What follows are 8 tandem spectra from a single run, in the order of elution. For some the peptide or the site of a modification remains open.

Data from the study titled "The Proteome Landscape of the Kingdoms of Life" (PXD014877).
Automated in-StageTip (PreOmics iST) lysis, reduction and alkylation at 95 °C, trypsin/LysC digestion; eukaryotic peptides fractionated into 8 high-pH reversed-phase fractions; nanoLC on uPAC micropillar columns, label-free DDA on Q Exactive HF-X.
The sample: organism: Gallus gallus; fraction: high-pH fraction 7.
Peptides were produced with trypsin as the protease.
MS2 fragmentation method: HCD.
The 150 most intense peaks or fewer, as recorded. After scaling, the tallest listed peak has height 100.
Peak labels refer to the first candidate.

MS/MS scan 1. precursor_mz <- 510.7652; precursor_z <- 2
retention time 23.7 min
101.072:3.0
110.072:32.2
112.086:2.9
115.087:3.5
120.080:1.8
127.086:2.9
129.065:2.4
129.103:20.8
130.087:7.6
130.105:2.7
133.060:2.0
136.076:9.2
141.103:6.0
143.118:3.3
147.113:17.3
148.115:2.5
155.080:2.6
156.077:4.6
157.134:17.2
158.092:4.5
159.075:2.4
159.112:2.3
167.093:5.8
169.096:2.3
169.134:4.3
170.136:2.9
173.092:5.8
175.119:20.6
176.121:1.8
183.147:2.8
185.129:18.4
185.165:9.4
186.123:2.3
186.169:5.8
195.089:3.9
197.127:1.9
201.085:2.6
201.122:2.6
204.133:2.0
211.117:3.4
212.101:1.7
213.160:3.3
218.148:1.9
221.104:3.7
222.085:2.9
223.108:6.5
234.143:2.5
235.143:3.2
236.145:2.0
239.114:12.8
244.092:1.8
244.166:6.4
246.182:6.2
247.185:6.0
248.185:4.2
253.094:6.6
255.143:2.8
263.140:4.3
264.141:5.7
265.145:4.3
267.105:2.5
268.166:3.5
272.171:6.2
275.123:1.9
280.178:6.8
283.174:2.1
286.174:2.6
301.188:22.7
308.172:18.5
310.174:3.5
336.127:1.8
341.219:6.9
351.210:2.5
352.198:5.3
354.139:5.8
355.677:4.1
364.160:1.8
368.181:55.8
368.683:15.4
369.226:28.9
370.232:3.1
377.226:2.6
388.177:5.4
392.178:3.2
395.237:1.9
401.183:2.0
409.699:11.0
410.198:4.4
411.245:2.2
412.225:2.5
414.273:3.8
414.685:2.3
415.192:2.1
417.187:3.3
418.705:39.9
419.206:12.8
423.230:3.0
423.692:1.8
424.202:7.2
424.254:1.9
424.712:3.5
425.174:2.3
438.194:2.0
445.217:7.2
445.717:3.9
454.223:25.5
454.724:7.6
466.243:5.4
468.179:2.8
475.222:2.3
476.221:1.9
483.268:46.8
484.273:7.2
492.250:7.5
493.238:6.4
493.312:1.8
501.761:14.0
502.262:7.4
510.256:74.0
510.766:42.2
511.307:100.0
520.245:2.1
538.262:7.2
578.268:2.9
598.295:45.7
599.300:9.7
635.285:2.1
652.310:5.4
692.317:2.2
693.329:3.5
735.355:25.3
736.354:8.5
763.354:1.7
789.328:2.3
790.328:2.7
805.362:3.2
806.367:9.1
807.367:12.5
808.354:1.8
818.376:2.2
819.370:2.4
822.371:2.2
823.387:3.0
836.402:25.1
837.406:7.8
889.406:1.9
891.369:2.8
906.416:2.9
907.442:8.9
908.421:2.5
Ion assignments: 110.072 immonium H, 112.086 immonium R-NH3, 155.080 internal-AT-H2O, 157.134 a2, 158.092 y1-NH3, 173.092 internal-AT, 175.119 y1, 176.121 y1 isotope, 185.129 b2, 221.104 internal-TH-H2O, 239.114 internal-TH, 253.094 internal-HD, 255.143 y2-NH3, 268.166 b3-H2O, 272.171 y2, 286.174 b3, 352.198 y3-NH3, 354.139 internal-THD, 368.181 y6²⁺, 368.683 y6²⁺ isotope, 369.226 y3, 370.232 y3 isotope, 409.699 y7-H2O²⁺, 410.198 y7-H2O²⁺ isotope, 418.705 y7²⁺, 419.206 y7²⁺ isotope, 445.217 y8-H2O²⁺, 445.717 y8-H2O²⁺ isotope, 454.223 y8²⁺, 454.724 y8²⁺ isotope, 466.243 y4-NH3, 483.268 y4, 484.273 y4 isotope, 501.761 precursor-H2O²⁺, 502.262 precursor-H2O²⁺ isotope, 510.766 precursor²⁺, 538.262 b5, 598.295 y5, 599.300 y5 isotope, 635.285 b6-NH3, 652.310 b6, 735.355 y6, 736.354 y6 isotope, 819.370 y7-NH3, 836.402 y7, 837.406 y7 isotope, 907.442 y8
Ranking:
#1 LATHDNPPR | 99%
Mods: none
Calculated mass: 1019.5148 Da
Precursor error: +1.0 ppm
Cleavages seen: 8 of 8
Organism: Gallus gallus
Termini: one end was not made by the enzyme

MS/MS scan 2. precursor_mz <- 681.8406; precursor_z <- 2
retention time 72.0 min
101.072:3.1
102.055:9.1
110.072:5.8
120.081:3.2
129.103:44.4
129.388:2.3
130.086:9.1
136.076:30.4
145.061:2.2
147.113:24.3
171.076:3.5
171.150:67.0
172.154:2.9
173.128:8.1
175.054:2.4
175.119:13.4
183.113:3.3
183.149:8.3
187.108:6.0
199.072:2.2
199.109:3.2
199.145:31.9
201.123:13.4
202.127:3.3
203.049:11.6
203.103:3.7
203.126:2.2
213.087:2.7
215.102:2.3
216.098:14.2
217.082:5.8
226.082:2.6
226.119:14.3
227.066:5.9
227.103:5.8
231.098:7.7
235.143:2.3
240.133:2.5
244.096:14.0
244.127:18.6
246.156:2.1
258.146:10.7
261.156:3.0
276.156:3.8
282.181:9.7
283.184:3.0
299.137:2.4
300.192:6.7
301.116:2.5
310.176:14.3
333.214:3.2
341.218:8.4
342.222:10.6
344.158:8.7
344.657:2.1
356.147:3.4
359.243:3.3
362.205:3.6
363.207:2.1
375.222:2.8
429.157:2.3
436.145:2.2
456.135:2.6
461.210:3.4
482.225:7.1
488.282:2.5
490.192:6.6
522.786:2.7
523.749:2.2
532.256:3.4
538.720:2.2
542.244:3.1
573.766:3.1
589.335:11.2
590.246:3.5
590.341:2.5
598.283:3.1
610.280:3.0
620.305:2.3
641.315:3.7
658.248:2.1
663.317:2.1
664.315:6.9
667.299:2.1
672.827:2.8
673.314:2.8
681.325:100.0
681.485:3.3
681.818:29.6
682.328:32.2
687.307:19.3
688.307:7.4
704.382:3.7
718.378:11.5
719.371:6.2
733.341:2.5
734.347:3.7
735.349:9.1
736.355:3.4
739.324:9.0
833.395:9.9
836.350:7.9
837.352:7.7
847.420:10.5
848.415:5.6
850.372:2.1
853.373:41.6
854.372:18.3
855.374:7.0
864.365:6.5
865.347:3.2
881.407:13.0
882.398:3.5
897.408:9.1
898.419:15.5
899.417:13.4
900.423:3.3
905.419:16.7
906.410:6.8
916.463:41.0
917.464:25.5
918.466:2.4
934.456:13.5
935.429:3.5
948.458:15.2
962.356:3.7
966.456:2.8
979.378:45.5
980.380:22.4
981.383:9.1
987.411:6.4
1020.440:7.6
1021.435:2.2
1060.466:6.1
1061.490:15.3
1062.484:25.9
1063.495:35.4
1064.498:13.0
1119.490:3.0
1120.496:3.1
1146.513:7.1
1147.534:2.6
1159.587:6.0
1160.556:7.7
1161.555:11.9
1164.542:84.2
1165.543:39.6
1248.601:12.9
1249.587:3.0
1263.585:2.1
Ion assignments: none
Ranking: not identified

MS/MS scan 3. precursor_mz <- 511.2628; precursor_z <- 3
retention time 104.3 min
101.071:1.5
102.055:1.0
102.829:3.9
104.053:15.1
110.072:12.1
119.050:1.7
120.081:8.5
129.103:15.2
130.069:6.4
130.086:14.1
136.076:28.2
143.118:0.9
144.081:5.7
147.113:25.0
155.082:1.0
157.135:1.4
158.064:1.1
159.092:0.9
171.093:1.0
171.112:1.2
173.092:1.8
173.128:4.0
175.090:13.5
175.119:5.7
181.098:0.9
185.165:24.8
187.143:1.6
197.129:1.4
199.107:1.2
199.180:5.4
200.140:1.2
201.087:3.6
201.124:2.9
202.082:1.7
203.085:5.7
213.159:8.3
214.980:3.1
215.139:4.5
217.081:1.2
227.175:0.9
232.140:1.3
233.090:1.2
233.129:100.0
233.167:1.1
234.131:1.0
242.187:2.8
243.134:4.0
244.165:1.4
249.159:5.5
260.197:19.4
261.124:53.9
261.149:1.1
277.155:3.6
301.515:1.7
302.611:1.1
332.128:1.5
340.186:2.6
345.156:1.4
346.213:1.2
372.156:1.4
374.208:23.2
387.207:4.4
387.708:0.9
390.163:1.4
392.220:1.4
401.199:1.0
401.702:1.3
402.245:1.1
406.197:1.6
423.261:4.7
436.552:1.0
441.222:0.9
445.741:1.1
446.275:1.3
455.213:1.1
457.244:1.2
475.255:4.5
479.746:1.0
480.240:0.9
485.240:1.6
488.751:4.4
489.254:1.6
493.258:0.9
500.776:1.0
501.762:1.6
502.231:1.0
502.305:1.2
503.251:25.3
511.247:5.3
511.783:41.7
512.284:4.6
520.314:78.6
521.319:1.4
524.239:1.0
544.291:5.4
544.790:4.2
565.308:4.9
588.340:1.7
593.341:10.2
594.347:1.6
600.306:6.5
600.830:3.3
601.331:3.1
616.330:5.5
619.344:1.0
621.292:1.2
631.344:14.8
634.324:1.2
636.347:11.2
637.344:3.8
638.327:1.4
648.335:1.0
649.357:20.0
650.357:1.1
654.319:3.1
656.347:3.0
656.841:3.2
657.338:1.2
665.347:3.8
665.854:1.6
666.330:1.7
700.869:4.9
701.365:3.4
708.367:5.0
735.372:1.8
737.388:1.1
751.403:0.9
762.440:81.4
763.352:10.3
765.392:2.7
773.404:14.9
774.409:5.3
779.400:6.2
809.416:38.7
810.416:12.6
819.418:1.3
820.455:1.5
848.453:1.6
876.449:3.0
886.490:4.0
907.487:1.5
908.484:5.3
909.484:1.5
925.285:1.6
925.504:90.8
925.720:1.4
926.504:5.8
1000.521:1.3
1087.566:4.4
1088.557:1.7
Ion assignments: 102.055 immonium E, 104.053 immonium M, 110.072 immonium H, 136.076 immonium Y, 175.090 a2, 175.119 y1, 203.085 b2, 332.128 b3, 387.207 y6²⁺, 387.708 y6²⁺ isotope, 402.245 y3, 500.776 y8²⁺, 544.291 y9²⁺, 544.790 y9²⁺ isotope, 565.308 y4, 600.830 y10²⁺, 601.331 y10²⁺ isotope, 636.347 y5, 637.344 y5 isotope, 656.347 y11-H2O²⁺, 656.841 y11-NH3²⁺, 657.338 y11-NH3²⁺ isotope, 665.347 y11²⁺, 665.854 y11²⁺ isotope, 700.869 y12²⁺, 701.365 y12²⁺ isotope, 773.404 y6, 774.409 y6 isotope, 886.490 y7, 1000.521 y8, 1087.566 y9
Ranking:
#1 MAELSNLHAYNLR | 99%
Mods: none
Calculated mass: 1530.7613 Da
Precursor error: +3.4 ppm
Cleavages seen: 11 of 12
Organism: Gallus gallus
Termini: one end was not made by the enzyme

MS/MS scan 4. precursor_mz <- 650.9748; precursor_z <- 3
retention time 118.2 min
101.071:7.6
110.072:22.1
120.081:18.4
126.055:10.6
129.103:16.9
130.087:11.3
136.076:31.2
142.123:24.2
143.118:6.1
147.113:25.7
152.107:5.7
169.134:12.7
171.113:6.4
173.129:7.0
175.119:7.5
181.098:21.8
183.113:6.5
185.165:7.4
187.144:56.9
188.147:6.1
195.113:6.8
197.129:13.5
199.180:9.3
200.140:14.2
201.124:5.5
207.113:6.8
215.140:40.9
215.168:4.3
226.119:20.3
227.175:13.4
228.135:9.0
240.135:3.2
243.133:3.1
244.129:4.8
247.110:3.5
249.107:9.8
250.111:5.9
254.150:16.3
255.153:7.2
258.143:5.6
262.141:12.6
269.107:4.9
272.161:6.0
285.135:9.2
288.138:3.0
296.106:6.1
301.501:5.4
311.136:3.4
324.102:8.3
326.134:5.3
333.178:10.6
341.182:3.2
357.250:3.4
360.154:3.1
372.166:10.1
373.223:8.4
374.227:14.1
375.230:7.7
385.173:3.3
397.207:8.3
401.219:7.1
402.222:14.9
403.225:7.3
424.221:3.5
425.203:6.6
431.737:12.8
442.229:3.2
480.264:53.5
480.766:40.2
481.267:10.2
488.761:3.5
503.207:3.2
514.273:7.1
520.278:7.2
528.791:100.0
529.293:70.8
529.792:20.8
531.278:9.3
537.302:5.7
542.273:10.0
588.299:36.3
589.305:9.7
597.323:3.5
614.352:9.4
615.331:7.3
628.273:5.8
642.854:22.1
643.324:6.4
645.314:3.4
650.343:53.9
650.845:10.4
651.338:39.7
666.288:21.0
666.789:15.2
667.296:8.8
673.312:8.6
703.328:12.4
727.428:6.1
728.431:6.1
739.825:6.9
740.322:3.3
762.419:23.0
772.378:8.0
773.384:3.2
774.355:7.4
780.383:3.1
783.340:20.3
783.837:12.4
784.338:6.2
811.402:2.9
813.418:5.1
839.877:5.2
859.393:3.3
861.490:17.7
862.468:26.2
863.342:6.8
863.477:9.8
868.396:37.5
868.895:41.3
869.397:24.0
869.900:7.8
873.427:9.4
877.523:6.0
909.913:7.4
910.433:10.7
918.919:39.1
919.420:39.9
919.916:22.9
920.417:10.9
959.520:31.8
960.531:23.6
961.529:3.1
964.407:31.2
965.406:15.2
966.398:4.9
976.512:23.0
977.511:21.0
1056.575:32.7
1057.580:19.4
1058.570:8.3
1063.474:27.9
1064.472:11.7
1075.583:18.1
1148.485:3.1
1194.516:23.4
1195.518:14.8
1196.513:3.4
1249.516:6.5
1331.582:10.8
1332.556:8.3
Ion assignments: 110.072 immonium H, 120.081 immonium F, 129.103 y1-H2O, 130.087 y1-NH3, 147.113 y1, 187.144 a2, 188.147 a2 isotope, 197.129 b2-H2O, 215.140 b2, 240.135 internal-GIS-H2O, 244.129 y2-H2O, 254.150 b3-H2O, 258.143 internal-GIS, 262.141 y2, 272.161 b3, 333.178 y3, 372.166 internal-SFH, 385.173 internal-PTAD, 503.207 internal-SFHM, 531.278 y5, 588.299 y6, 589.305 y6 isotope, 666.288 y12²⁺, 666.789 y12²⁺ isotope, 667.296 y12²⁺ 2nd isotope, 703.328 y7, 739.825 y13²⁺, 740.322 y13²⁺ isotope, 783.340 y14²⁺, 783.837 y14²⁺ isotope, 784.338 y14²⁺ 2nd isotope, 839.877 y15²⁺, 859.393 y16-H2O²⁺, 868.396 y16²⁺, 868.895 y16²⁺ isotope, 869.397 y16²⁺ 2nd isotope, 869.900 y16²⁺ 3rd isotope, 909.913 y17-H2O²⁺, 918.919 y17²⁺, 919.420 y17²⁺ isotope, 919.916 y17²⁺ 2nd isotope, 920.417 y17²⁺ 3rd isotope, 964.407 y9, 965.406 y9 isotope, 1063.474 y10, 1064.472 y10 isotope, 1194.516 y11, 1195.518 y11 isotope, 1196.513 y11 2nd isotope, 1331.582 y12
Ranking:
#1 ITGISFHMVTC(cam)DGPTADK selected as M+1 | 99%
Mods: carbamidomethylation on C11
Calculated mass: 1948.9023 Da
Cleavages seen: 15 of 17
Organism: Gallus gallus

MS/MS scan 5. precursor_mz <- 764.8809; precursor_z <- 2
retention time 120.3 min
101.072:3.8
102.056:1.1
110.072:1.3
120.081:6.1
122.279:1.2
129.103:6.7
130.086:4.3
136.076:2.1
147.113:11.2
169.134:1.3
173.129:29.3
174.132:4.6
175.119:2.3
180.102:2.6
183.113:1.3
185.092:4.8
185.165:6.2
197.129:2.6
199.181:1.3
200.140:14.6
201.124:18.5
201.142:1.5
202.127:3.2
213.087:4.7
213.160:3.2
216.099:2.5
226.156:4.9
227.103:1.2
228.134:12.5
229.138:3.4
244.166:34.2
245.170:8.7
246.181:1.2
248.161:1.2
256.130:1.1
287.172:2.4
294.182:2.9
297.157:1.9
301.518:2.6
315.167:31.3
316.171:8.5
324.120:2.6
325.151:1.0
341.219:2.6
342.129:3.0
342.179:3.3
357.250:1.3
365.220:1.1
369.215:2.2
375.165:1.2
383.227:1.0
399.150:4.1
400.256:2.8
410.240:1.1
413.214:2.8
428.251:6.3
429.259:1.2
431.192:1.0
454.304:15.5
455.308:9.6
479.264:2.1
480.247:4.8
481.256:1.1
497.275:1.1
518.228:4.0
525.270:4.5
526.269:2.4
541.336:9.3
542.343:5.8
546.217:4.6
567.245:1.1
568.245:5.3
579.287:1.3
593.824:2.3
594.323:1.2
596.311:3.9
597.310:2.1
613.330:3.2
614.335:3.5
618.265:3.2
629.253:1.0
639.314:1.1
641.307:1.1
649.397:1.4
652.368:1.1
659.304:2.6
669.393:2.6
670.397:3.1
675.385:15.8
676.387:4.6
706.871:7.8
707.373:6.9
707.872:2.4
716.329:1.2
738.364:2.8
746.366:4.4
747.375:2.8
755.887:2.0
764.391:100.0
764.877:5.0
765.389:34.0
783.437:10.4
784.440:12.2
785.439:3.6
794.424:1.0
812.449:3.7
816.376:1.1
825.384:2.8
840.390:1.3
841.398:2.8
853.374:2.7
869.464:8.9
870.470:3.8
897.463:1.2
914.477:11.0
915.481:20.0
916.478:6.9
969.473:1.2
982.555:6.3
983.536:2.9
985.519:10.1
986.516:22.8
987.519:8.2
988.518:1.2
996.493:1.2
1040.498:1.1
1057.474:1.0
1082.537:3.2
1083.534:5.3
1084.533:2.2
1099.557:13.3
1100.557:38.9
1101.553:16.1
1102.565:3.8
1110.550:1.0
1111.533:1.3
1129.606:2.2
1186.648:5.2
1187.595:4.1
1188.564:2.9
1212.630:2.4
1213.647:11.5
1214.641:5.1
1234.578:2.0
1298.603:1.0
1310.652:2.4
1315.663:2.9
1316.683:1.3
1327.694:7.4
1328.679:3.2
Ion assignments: 102.056 immonium E, 110.072 immonium H, 120.081 immonium F, 129.103 y1-H2O, 130.086 y1-NH3, 147.113 y1, 185.092 a2, 213.087 b2, 294.182 y2, 324.120 b3-H2O, 342.129 b3, 365.220 y3, 399.150 b4, 479.264 y4, 518.228 a5, 546.217 b5, 593.824 y11²⁺, 594.323 y11²⁺ isotope, 659.304 b6, 675.385 y6, 676.387 y6 isotope, 706.871 y13²⁺, 707.373 y13²⁺ isotope, 707.872 y13²⁺ 2nd isotope, 716.329 b7, 812.449 y7, 853.374 b8, 869.464 y8, 870.470 y8 isotope, 982.555 y9, 1129.606 y10, 1186.648 y11, 1234.578 b12, 1315.663 y12
Ranking:
#1 DPEGFLGHPVNAFK selected as M+1 | 99%
Mods: none
Calculated mass: 1526.7518 Da
Cleavages seen: 12 of 13

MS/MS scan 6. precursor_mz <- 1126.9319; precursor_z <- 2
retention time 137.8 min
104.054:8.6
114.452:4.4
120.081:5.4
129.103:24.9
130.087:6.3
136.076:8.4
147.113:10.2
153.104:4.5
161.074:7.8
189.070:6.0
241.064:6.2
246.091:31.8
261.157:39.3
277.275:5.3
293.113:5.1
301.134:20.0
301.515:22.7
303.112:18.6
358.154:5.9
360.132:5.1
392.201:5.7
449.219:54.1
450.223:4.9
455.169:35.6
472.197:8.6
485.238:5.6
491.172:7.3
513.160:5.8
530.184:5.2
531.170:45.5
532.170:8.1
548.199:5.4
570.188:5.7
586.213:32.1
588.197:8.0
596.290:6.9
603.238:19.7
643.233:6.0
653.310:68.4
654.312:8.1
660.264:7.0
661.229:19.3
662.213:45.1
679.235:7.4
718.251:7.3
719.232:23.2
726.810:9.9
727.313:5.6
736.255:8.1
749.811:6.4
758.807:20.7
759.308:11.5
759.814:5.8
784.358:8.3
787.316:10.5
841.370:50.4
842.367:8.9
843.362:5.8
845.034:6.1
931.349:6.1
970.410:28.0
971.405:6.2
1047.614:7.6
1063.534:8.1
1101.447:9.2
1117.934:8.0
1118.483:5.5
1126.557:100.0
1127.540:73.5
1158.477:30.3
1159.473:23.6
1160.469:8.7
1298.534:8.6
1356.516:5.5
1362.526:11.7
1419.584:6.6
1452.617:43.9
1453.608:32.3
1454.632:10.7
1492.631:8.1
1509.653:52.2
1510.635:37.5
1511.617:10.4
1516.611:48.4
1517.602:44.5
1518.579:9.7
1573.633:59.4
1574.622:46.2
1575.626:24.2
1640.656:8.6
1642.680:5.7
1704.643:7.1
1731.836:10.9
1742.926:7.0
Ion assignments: 104.054 immonium M, 120.081 immonium F, 129.103 y1-H2O, 130.087 y1-NH3, 147.113 y1, 161.074 a2, 189.070 b2, 246.091 b3, 261.157 y2, 303.112 internal-MGN, 360.132 internal-GMGN, 392.201 y3, 449.219 y4, 450.223 y4 isotope, 530.184 b6-H2O, 531.170 b6-NH3, 532.170 b6-NH3 isotope, 548.199 b6, 596.290 y5, 653.310 y6, 654.312 y6 isotope, 661.229 b7-H2O, 662.213 b7-NH3, 679.235 b7, 718.251 b8-H2O, 719.232 b8-NH3, 726.810 y15-CH4SO²⁺, 727.313 y15-CH4SO²⁺ isotope, 736.255 b8, 749.811 y15-H2O²⁺, 758.807 y15²⁺, 759.308 y15²⁺ isotope, 759.814 y15²⁺ 2nd isotope, 784.358 y7, 787.316 y16²⁺, 841.370 y8, 842.367 y8 isotope, 970.410 y9, 971.405 y9 isotope, 1101.447 y10, 1117.934 precursor-NH3²⁺, 1158.477 y11, 1159.473 y11 isotope, 1160.469 y11 2nd isotope, 1298.534 y13-CH4SO, 1362.526 y13, 1419.584 y14, 1452.617 y15-CH4SO, 1453.608 y15-CH4SO isotope, 1516.611 y15, 1517.602 y15 isotope, 1573.633 y16, 1704.643 y17
Ranking:
#1 GMGMGNMGPGGM(ox)GMEGMGFGMNK selected as M+1 | 99%
Mods: oxidation on M12
Calculated mass: 2250.8481 Da
Cleavages seen: 18 of 22
Organism: Gallus gallus

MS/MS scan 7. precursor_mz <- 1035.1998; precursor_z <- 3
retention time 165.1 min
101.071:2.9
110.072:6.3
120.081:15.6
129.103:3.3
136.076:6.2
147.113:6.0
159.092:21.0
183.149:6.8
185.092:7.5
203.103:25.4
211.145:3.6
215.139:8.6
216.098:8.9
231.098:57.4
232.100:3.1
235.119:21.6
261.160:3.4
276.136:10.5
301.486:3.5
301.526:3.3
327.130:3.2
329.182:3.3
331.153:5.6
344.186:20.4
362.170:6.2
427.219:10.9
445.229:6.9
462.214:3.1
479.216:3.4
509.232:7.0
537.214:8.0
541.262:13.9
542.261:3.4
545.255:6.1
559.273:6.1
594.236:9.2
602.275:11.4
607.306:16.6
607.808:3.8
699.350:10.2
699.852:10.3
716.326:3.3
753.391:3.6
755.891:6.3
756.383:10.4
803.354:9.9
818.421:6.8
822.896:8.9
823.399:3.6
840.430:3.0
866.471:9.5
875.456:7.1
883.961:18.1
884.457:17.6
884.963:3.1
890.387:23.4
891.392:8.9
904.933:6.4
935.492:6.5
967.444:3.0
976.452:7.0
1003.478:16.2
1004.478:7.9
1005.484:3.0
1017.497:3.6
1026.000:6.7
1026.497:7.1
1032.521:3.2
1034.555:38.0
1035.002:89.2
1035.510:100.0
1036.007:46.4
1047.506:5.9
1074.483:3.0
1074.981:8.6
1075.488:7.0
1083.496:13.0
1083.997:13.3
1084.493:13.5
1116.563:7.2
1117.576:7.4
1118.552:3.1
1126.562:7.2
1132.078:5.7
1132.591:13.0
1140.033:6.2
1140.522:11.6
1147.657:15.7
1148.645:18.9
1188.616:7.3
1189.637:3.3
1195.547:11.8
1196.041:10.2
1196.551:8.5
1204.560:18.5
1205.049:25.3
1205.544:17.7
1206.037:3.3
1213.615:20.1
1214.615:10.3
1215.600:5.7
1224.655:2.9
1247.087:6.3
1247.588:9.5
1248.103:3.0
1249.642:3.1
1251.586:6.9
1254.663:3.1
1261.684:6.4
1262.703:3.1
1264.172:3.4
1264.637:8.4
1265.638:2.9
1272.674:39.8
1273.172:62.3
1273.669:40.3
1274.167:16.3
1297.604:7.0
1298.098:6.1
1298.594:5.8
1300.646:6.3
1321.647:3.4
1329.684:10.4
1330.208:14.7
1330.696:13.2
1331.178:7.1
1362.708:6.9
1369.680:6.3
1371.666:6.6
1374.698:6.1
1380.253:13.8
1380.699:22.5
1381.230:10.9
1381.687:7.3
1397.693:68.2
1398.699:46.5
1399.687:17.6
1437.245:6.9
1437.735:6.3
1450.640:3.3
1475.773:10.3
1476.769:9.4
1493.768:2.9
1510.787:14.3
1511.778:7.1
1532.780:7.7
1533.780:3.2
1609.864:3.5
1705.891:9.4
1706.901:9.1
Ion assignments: 101.071 immonium Q, 110.072 immonium H, 129.103 y1-H2O, 147.113 y1, 183.149 internal-LP-CO, 185.092 internal-PS, 203.103 a2, 211.145 internal-LP, 215.139 internal-LT, 216.098 internal-TN, 231.098 b2, 232.100 b2 isotope, 329.182 internal-LTN, 344.186 b3, 427.219 b4-H2O, 445.229 b4, 541.262 b5-H2O, 542.261 b5-H2O isotope, 545.255 y5, 559.273 b5, 602.275 y6, 607.306 y12²⁺, 607.808 y12²⁺ isotope, 699.350 y14²⁺, 699.852 y14²⁺ isotope, 716.326 y7, 755.891 y15²⁺, 803.354 y8, 890.387 y9, 891.392 y9 isotope, 1003.478 y10, 1004.478 y10 isotope, 1005.484 y10 2nd isotope, 1116.563 y11, 1117.576 y11 isotope, 1132.078 y22²⁺, 1188.616 y23²⁺, 1213.615 y12, 1214.615 y12 isotope, 1264.172 y25-NH3²⁺, 1272.674 y25²⁺, 1273.172 y25²⁺ isotope, 1273.669 y25²⁺ 2nd isotope, 1274.167 y25²⁺ 3rd isotope, 1300.646 y13, 1329.684 y26²⁺, 1397.693 y14, 1398.699 y14 isotope, 1475.773 b14-H2O, 1476.769 b14-H2O isotope, 1493.768 b14, 1510.787 y15, 1511.778 y15 isotope, 1609.864 y16, 1705.891 b16, 1706.901 b16 isotope
Ranking:
#1 TELTNPALSITSHQVLPSPIISSNGPGEDK selected as M+1 | 98%
Mods: none
Calculated mass: 3101.5881 Da
Cleavages seen: 19 of 29
Organism: Gallus gallus

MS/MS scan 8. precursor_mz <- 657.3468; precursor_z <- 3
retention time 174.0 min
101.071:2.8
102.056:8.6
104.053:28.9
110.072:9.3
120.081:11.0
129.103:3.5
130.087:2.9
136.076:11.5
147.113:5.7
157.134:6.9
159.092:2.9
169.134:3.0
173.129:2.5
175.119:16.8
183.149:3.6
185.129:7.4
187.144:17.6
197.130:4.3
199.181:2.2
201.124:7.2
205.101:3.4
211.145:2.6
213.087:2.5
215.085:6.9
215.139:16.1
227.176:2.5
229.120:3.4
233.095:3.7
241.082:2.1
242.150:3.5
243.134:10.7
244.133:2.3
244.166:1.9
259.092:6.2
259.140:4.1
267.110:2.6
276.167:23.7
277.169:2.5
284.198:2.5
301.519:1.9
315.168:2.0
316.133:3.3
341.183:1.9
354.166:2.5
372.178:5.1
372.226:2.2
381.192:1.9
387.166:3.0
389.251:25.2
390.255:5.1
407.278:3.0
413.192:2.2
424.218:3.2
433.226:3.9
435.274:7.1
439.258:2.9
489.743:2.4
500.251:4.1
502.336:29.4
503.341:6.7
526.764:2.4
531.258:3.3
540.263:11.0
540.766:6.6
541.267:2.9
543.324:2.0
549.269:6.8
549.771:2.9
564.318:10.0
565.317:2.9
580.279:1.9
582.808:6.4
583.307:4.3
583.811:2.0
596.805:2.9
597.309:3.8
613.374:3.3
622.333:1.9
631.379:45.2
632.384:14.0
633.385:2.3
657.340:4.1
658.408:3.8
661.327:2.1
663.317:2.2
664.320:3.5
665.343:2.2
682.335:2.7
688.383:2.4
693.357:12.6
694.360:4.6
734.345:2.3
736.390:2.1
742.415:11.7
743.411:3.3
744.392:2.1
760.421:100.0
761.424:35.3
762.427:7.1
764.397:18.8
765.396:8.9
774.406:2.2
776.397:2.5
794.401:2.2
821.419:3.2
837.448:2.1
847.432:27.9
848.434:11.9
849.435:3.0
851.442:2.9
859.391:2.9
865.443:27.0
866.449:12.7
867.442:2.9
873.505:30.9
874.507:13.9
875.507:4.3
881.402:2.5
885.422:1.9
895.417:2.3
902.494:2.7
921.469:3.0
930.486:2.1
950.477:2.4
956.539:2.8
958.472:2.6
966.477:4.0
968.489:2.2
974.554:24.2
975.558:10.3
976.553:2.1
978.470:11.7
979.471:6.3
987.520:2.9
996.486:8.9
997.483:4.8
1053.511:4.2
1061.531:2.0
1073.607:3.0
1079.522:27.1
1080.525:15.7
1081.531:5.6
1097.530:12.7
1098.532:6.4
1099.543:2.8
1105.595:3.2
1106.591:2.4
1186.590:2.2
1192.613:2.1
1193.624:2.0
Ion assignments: 102.056 immonium E, 104.053 immonium M, 110.072 immonium H, 157.134 a2, 175.119 y1, 185.129 b2, 187.144 internal-TI-CO, 197.130 internal-TI-H2O, 199.181 internal-LL-CO, 205.101 internal-TM-CO, 215.085 internal-TM-H2O, 215.139 internal-TI, 227.176 internal-LL, 233.095 internal-TM, 241.082 internal-EE-H2O, 243.134 internal-IE, 259.092 internal-EE, 259.140 y2-NH3, 267.110 internal-HE, 276.167 y2, 277.169 y2 isotope, 354.166 internal-IEE-H2O, 372.178 internal-IEE, 372.226 y3-NH3, 389.251 y3, 390.255 y3 isotope, 407.278 a4, 424.218 b8-H2O²⁺, 433.226 b8²⁺, 435.274 b4, 489.743 b9-H2O²⁺, 502.336 y4, 503.341 y4 isotope, 540.263 b10-H2O²⁺, 540.766 b10-H2O²⁺ isotope, 541.267 b10-H2O²⁺ 2nd isotope, 549.269 b10²⁺, 549.771 b10²⁺ isotope, 564.318 b5, 565.317 b5 isotope, 596.805 b11-H2O²⁺, 597.309 b11-H2O²⁺ isotope, 613.374 y5-H2O, 631.379 y5, 632.384 y5 isotope, 633.385 y5 2nd isotope, 661.327 b12-H2O²⁺, 693.357 b6, 694.360 b6 isotope, 742.415 y6-H2O, 760.421 y6, 761.424 y6 isotope, 762.427 y6 2nd isotope, 764.397 b7, 765.396 b7 isotope, 837.448 a8, 847.432 b8-H2O, 848.434 b8-H2O isotope, 849.435 b8-H2O 2nd isotope, 865.443 b8, 866.449 b8 isotope, 873.505 y7, 874.507 y7 isotope, 875.507 y7 2nd isotope, 956.539 y8-H2O, 968.489 a9, 974.554 y8, 975.558 y8 isotope, 976.553 y8 2nd isotope, 978.470 b9-H2O, 979.471 b9-H2O isotope, 996.486 b9, 997.483 b9 isotope, 1079.522 b10-H2O, 1080.525 b10-H2O isotope, 1081.531 b10-H2O 2nd isotope, 1097.530 b10, 1098.532 b10 isotope, 1099.543 b10 2nd isotope, 1105.595 y9, 1106.591 y9 isotope, 1192.613 b11-H2O, 1193.624 b11-H2O isotope
Ranking:
#1 ALLHEEATMTIEELLTR | 99%
Mods: none
Calculated mass: 1969.0190 Da
Precursor error: -0.2 ppm
Cleavages seen: 14 of 16
Termini: one end was not made by the enzyme